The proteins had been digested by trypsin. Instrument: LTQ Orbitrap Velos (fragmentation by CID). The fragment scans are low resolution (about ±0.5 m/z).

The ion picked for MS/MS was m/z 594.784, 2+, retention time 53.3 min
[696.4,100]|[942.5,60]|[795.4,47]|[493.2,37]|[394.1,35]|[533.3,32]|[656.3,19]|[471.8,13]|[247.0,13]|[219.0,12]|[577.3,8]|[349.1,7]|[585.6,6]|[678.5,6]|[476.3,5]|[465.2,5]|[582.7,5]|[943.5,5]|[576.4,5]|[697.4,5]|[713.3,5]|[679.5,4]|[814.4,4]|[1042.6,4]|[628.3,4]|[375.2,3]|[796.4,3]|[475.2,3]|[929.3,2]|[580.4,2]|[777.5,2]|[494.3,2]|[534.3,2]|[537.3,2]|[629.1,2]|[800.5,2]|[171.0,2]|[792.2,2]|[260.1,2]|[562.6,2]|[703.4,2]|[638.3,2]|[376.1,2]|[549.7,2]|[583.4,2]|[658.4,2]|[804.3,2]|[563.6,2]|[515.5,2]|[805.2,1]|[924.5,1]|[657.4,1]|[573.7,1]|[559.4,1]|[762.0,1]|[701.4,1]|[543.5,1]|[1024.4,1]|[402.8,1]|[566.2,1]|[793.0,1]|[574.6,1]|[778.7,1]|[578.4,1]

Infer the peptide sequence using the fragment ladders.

With m/z 594.784 and charge 2+, the precursor has a neutral mass of 1187.553 Da.

The y ladder begins at 19.018 (water plus a proton) and is read from the C-terminus:
y 375.2: +356.2 = a gap (residues unknown)
y 476.3: +101.1 = T
y 533.3: +57.0 = G
y 696.4: +163.1 = Y
y 795.4: +99.0 = V
y 942.5: +147.1 = F
Remaining mass between the last y ion and MH+: 246.1 = possibly D + M, or F + V, or M(+15.99) + V (order not shown)

b fragments, read from the N-terminus, starting with one proton (1.007):
b2 247.0: +246.0 = possibly D + M, or F + V, or M(+15.99) + V (order not shown)
b3 394.1: +147.1 = F
b4 493.2: +99.1 = V
b5 656.3: +163.1 = Y
b6 713.3: +57.0 = G
b7 814.4: +101.1 = T
b8 929.3: +114.9 = D
b9 1042.6: +113.3 = L/I
How far from the last b ion to MH+ minus water? 128.0 = K/Q

These steps get as far as {246.0}FVYGTDL(K/Q), leaving the gaps open. L stands for leucine or isoleucine, which have the same mass.

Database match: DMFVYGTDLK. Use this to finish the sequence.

The gap of 246.0 is DM, calculated 246.067.
Whole peptide: calculated 1187.553 Da, measured 1187.553.

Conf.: 99%
Explained peaks:
375.2 y(3)
476.3 y(4)
533.3 y(5)
696.4 y(6)
795.4 y(7)
942.5 y(8)
471.8 y(8)^2
537.3 y(9)^2
247.0 b(2)
394.1 b(3)
493.2 b(4)
656.3 b(5)
713.3 b(6)
814.4 b(7)
929.3 b(8)
1042.6 b(9)
777.5 y(7)-H2O
475.2 b(4)-H2O
219.0 a(2)
465.2 a(4)
628.3 a(5)
494.3 b(4)+i
534.3 y(5)+i
657.4 b(5)+i
697.4 y(6)+i
943.5 y(8)+i